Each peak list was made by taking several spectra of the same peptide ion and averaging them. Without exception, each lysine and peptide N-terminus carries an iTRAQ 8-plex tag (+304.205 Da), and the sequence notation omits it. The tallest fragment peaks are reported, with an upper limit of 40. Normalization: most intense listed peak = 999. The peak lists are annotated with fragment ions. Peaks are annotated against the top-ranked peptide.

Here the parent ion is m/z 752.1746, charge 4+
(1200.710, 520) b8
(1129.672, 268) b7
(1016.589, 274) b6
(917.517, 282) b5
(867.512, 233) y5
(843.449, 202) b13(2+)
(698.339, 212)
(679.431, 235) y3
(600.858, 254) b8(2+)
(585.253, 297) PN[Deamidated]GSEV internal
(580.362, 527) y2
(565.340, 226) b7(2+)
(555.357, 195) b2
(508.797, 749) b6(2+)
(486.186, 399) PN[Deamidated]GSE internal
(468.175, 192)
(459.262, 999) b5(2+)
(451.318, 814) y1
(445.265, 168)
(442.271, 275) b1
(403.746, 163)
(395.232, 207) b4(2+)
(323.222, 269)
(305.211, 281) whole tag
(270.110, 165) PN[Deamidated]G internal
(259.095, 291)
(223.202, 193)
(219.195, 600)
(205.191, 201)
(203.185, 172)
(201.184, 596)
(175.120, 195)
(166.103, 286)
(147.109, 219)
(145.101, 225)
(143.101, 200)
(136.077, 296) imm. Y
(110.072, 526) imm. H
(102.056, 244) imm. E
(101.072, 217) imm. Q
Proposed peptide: HIYAQVIAPN[Deamidated]GSEVLVAASTVEK (very high)
Modifications: deamidation on N10 | Calculated monoisotopic mass: 3004.6695 Da | Intensity explained: 68% | Protein match: Large ribosomal subunit protein uL18 (rplR, P0C018) | Residues the ladder does not order: Y3-A4, P9-E13, V14-A18, S19-T20

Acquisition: Sample source (organism): Escherichia coli. Fragmentation = HCD.